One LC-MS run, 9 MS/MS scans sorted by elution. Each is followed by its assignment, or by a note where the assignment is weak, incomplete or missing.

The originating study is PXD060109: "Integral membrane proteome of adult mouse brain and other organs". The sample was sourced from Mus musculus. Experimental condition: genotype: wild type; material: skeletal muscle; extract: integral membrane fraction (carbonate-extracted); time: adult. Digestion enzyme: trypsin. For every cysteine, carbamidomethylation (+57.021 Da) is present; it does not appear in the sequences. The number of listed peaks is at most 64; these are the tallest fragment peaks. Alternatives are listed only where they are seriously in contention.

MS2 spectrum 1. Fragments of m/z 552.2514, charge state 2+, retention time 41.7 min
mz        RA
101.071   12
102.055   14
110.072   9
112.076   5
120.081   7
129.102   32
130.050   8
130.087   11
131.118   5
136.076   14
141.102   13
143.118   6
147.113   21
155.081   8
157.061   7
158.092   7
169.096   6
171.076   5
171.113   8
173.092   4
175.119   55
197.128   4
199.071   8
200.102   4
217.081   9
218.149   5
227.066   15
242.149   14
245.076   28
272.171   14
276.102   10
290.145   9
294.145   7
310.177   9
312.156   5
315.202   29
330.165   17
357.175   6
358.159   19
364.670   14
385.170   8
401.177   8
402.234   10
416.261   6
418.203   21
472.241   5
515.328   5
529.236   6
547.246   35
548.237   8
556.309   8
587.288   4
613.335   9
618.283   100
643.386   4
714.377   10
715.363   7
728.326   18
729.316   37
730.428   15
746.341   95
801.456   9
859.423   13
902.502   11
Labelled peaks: 101.071 (Imm-Q), 102.055 (Imm-E), 158.092 (y1-NH3), 175.119 (y1), 200.102 (internal QA), 217.081 (a2), 227.066 (b2-H2O), 242.149 (internal IQ), 245.076 (b2), 290.145 (y2), 330.165 (a3), 358.159 (b3), 364.670 (y6-H2O++), 401.177 (y3-NH3), 418.203 (y3), 529.236 (y4-H2O), 547.246 (y4), 618.283 (y5), 728.326 (y6-H2O), 729.316 (y6-NH3), 746.341 (y6), 859.423 (y7)
Best hit: [Formyl]-SEIQAEQDR
Certainty: fairly high
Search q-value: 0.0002
Organism: Mus musculus
Stretches of unproven order: S1-E2

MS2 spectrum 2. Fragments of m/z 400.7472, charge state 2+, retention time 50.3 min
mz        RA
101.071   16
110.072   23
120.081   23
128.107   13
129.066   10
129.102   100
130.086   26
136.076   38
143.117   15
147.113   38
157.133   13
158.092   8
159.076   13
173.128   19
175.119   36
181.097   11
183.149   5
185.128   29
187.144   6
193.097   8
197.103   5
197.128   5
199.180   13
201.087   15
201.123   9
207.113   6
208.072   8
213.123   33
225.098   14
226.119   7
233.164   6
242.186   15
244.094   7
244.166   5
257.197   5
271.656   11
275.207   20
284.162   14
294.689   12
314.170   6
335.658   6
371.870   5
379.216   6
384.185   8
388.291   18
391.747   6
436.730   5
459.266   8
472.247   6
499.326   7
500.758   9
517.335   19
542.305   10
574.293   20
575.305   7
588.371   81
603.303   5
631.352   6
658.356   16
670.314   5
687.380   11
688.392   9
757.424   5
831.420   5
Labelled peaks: 129.102 (y1-H2O), 130.086 (y1-NH3), 147.113 (y1), 185.128 (a2), 213.123 (b2), 257.197 (y2-H2O), 275.207 (y2), 284.162 (b3), 294.689 (y5++), 314.170 (internal IAE), 388.291 (y3), 499.326 (y4-H2O), 517.335 (y4), 588.371 (y5)
Best hit: [Formyl]-AIAEIKK
Certainty: fairly high
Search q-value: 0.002
Stretches of unproven order: A1-I2

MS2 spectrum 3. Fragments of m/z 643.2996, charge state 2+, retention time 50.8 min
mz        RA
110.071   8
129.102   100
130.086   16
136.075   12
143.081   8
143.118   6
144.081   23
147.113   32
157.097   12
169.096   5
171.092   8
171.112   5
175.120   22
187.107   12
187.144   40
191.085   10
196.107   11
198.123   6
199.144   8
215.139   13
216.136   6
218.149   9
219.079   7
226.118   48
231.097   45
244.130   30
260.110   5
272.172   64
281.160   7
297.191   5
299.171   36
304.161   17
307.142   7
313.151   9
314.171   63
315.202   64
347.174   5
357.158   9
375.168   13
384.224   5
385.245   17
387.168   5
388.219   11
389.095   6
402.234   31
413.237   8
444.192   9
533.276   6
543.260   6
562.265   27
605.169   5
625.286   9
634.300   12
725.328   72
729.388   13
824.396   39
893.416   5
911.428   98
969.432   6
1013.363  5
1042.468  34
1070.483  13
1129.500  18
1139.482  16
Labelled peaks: 129.102 (a1), 130.086 (y1-NH3), 136.075 (Imm-Y), 147.113 (y1), 157.097 (b1), 169.096 (internal PA), 187.107 (internal SV), 191.085 (internal SM-CO), 216.136 (a2), 218.149 (y2), 219.079 (internal SM), 226.118 (b2-H2O), 244.130 (b2), 297.191 (y3-H2O), 315.202 (y3), 347.174 (a3), 357.158 (b3-H2O), 375.168 (b3), 384.224 (y4-H2O), 402.234 (y4), 444.192 (b4-H2O), 543.260 (b5-H2O), 562.265 (y5), 725.328 (y6), 824.396 (y7), 893.416 (y8-H2O), 911.428 (y8), 1042.468 (y9), 1129.500 (y10), 1139.482 (b10)
Best hit: [Formyl]-KSMSVYCSPAK
Certainty: medium
Could also be: K[Formyl]SMSVYCSPAK (very low)
Organism: Mus musculus

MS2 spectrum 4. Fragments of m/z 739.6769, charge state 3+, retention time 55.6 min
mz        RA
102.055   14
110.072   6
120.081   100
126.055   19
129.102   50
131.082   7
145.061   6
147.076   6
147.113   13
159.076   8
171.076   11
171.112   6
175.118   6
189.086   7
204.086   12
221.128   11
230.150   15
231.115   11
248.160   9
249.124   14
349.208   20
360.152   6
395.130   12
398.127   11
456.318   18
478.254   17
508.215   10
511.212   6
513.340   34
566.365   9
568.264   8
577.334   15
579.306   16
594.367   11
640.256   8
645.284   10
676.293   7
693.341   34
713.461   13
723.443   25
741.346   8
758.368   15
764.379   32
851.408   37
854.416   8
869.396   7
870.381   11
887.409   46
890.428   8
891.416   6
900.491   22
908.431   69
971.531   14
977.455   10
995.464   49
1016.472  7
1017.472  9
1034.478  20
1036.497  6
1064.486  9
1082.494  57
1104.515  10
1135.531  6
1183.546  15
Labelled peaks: 102.055 (Imm-E), 120.081 (Imm-F), 129.102 (y1-H2O), 131.082 (internal SA-CO), 145.061 (internal SG), 147.113 (y1), 159.076 (internal SA), 171.076 (internal TS-H2O), 171.112 (internal GL), 189.086 (internal TS), 221.128 (internal FT-CO), 230.150 (b2), 231.115 (y4-NH3++), 248.160 (y2), 249.124 (internal FT), 349.208 (y3), 478.254 (y4), 568.264 (b10++), 645.284 (b6), 693.341 (y6), 741.346 (b7-NH3), 758.368 (b7), 764.379 (y7), 851.408 (y8), 869.396 (b8-H2O), 870.381 (b17++), 887.409 (b8), 890.428 (y9-H2O), 908.431 (y9), 977.455 (y10-H2O), 995.464 (y10), 1016.472 (b9-H2O), 1034.478 (b9), 1064.486 (y11-H2O), 1082.494 (y11), 1135.531 (b10), 1183.546 (y12)
Best hit: TKS[Formyl]ENGLEFTSSGSANTETTK
Certainty: medium
Could also be: [Formyl]-TKSENGLEFTSSGSANTETTK (very low)

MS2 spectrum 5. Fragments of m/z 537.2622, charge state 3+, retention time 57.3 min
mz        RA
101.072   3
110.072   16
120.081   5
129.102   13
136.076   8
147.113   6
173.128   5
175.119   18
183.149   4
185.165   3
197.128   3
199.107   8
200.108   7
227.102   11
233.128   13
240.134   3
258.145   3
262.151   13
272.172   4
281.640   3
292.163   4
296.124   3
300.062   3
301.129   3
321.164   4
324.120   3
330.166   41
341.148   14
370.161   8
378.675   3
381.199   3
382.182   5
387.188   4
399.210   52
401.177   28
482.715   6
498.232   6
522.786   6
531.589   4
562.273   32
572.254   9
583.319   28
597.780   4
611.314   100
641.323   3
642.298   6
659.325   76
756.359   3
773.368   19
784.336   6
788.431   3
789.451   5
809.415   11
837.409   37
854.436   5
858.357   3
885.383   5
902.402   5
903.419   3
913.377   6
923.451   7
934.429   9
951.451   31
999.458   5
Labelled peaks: 110.072 (Imm-H), 136.076 (Imm-Y), 175.119 (y1), 199.107 (internal PE-CO), 200.108 (y3++), 227.102 (internal PE), 262.151 (y2), 281.640 (y4++), 301.129 (internal YH), 321.164 (y5-H2O++), 330.166 (y5++), 341.148 (internal PEN), 378.675 (y6-NH3++), 381.199 (y3-H2O), 382.182 (y3-NH3), 387.188 (y6++), 399.210 (y3), 401.177 (b3), 498.232 (b4), 531.589 (precursor-NH3+++), 562.273 (y4), 583.319 (a5), 597.780 (b10-NH3++), 611.314 (b5), 642.298 (y5-NH3), 659.325 (y5), 773.368 (y6), 809.415 (a7), 837.409 (b7), 885.383 (y7-NH3), 902.402 (y7), 923.451 (a8), 934.429 (b8-NH3), 951.451 (b8), 999.458 (y8)
Best hit: [Formyl]-TDRPLPENPYHSR
Certainty: fairly high
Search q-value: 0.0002
Organism: Mus musculus
Stretches of unproven order: T1-R3

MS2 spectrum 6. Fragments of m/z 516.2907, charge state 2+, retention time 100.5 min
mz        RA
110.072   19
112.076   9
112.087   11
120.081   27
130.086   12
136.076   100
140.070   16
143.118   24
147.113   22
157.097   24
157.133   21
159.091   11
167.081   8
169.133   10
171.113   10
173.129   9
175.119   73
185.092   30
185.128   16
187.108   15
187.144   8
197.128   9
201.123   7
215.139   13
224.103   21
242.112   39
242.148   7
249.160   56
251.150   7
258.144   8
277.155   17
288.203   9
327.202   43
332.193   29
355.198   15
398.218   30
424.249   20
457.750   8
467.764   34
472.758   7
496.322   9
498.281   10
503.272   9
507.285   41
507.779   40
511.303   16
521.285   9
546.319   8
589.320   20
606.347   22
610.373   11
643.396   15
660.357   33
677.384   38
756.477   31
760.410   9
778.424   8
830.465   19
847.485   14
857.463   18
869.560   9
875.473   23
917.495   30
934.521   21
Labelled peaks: 112.087 (Imm-R-NH3), 120.081 (Imm-F), 143.118 (internal GI-CO), 157.097 (a2), 157.133 (internal IA-CO), 167.081 (b2-H2O), 171.113 (internal GI), 175.119 (y1), 185.092 (b2), 185.128 (internal IA), 224.103 (b3-H2O), 242.112 (b3), 242.148 (internal GIA), 258.144 (internal SGI), 327.202 (a4), 355.198 (b4), 424.249 (y8++), 467.764 (y9++), 507.285 (precursor-H2O++), 507.779 (precursor-NH3++), 589.320 (y5-NH3), 606.347 (y5), 660.357 (y6-NH3), 677.384 (y6), 830.465 (y8-NH3), 847.485 (y8), 857.463 (b9), 917.495 (y9-NH3), 934.521 (y9)
Best hit: PSGIAGAFRR
Certainty: high
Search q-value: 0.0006
Organism: Mus musculus
Stretches of unproven order: G6-R9

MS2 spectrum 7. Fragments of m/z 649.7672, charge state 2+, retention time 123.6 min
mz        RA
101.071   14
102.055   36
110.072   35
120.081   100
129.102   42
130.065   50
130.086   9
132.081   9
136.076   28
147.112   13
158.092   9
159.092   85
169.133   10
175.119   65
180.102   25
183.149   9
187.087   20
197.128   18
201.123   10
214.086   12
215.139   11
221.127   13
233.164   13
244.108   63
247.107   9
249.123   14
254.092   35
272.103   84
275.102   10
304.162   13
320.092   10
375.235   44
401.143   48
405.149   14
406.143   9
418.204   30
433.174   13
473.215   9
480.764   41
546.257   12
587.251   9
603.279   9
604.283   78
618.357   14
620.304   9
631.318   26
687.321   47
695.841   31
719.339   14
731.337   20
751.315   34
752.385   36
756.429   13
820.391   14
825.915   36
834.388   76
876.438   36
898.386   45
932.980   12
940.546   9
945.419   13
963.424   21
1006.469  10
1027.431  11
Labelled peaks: 102.055 (Imm-E), 120.081 (Imm-F), 158.092 (y1-NH3), 159.092 (Imm-W), 175.119 (y1), 244.108 (a2), 254.092 (b2-H2O), 272.103 (b2), 304.162 (y2), 401.143 (b3), 418.204 (y3), 587.251 (y4-NH3), 604.283 (y4), 687.321 (y5-CH4SO), 751.315 (y5), 834.388 (y6-CH4SO), 898.386 (y6), 1027.431 (y7)
Best hit: [Formyl]-GWEFM[Oxidation]WNER
Certainty: fairly high
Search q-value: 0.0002
Stretches of unproven order: G1-W2

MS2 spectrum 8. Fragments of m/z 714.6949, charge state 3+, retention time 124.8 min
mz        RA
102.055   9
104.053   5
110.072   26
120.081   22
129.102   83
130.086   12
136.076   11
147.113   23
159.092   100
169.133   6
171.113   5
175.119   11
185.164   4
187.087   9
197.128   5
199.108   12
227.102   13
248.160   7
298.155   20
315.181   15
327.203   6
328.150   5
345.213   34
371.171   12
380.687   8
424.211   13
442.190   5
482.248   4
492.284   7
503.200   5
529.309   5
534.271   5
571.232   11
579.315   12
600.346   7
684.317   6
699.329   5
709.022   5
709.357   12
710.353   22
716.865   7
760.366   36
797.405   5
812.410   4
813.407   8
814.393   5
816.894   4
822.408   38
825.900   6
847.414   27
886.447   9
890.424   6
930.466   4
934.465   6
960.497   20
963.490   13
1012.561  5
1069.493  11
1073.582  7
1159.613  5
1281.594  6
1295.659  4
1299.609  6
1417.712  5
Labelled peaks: 102.055 (Imm-E), 104.053 (Imm-M), 110.072 (Imm-H), 120.081 (Imm-F), 129.102 (y1-H2O), 130.086 (y1-NH3), 147.113 (y1), 159.092 (Imm-W), 171.113 (internal PT-CO), 199.108 (internal PT), 227.102 (internal PE), 248.160 (y2), 315.181 (internal WK), 327.203 (y3-H2O), 328.150 (internal PET), 345.213 (y3), 371.171 (b3), 424.211 (y7++), 442.190 (internal PETN), 492.284 (y4), 571.232 (internal PETNE), 579.315 (y5), 684.317 (internal PETNEI), 709.022 (precursor-NH3+++), 709.357 (y12++), 710.353 (y6), 716.865 (b12++), 813.407 (y14-H2O++), 816.894 (b14-H2O++), 822.408 (y14++), 825.900 (b14++), 847.414 (y7), 886.447 (y15++), 890.424 (b15-H2O++), 960.497 (y8), 1069.493 (b9), 1073.582 (y9), 1295.659 (b11), 1417.712 (y12)
Best hit: [Formyl]-GVWKPETNEILHMSFPTK
Certainty: medium

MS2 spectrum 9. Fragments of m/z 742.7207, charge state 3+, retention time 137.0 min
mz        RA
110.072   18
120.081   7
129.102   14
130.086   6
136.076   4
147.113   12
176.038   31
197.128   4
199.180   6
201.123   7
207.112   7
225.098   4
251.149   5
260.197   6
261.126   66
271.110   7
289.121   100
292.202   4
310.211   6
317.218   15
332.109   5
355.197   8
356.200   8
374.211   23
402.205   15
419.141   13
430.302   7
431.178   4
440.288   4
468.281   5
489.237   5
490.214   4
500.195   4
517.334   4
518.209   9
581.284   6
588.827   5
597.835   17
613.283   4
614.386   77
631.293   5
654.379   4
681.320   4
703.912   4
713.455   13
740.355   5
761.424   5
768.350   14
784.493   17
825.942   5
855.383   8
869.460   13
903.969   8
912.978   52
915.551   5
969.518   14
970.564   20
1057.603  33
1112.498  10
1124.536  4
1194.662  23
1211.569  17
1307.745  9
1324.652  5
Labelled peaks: 110.072 (Imm-H), 129.102 (y1-H2O), 130.086 (y1-NH3), 147.113 (y1), 176.038 (b1), 197.128 (internal VP), 201.123 (internal IS), 225.098 (internal HS), 251.149 (internal LH), 260.197 (y2), 261.126 (a2), 271.110 (b2-H2O), 289.121 (b2), 317.218 (y3), 332.109 (internal SED), 355.197 (internal AVPS), 374.211 (a3), 402.205 (b3), 419.141 (internal SSED), 430.302 (y4), 431.178 (internal SEDV), 468.281 (internal PSLGL), 489.237 (b4), 517.334 (y5), 588.827 (y11-H2O++), 597.835 (y11++), 614.386 (y6), 654.379 (y12++), 703.912 (y13++), 713.455 (y7), 761.424 (y14++), 784.493 (y8), 825.942 (y15++), 869.460 (y16++), 903.969 (y17-H2O++), 912.978 (y17++), 969.518 (y18++), 970.564 (y9), 1057.603 (y10), 1194.662 (y11), 1307.745 (y12)
Best hit: [Formyl]-M[Oxidation]LISSEDVLHSWAVPSLGLK
Certainty: fairly high
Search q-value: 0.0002
Stretches of unproven order: none